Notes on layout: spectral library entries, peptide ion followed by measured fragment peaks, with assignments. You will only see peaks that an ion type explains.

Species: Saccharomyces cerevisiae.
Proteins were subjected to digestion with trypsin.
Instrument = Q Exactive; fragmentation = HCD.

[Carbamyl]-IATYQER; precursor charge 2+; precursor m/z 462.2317
74.060,6.34 [imm(T)];
84.045,7.89 [imm(E-18)];
86.097,76.22 [imm(L/I)];
102.055,5.64 [imm(E)];
129.102,100.00 [a1];
136.075,40.04 [imm(Y)];
155.081,11.39 [internal-AT-18];
157.097,35.28 [b1];
173.092,9.70 [internal-AT];
175.119,12.32 [y1];
228.134,10.09 [b2];
375.182,5.18 [y6-18^2];
432.219,13.01 [y3];
595.281,13.83 [y4];
696.329,22.06 [y5];
767.367,24.32 [y6]
Estimated confidence: very likely